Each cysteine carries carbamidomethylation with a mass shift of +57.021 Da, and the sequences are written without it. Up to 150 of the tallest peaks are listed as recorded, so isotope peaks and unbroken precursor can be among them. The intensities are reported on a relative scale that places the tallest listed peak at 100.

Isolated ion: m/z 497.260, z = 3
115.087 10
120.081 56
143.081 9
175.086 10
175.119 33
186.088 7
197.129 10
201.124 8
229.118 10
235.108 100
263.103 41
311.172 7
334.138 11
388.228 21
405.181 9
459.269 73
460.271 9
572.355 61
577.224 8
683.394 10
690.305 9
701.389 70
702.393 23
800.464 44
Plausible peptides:
- DFAADGIVEIANVR - 99%
PTMs: none
Matched intensity: 96%
Bond coverage: 10 of 13
Neutral mass: 1488.758 Da
Identified fragments: int(AA-CO) at 115.087; F immonium at 120.081; int(AA) at 143.081; y1 at 175.119; int(AN) at 186.088; int(VE-CO) at 201.124; int(VE) at 229.118; a2 at 235.108; b2 at 263.103; b3 at 334.138; y3 at 388.228; b4 at 405.181; y4 at 459.269; y4 13C at 460.271; y5 at 572.355; b6 at 577.224; y6-H2O at 683.394; b7 at 690.305; y6 at 701.389; y6 13C at 702.393; y7 at 800.464

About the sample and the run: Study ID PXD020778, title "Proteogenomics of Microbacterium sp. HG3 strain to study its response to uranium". The biological source of the sample is Microbacterium sp. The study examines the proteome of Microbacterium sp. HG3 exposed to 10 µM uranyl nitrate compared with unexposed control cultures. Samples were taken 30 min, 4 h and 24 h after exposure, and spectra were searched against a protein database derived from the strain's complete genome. Recorded for this sample: strain: HG3. Protease for the digest: trypsin. Run on Q Exactive HF.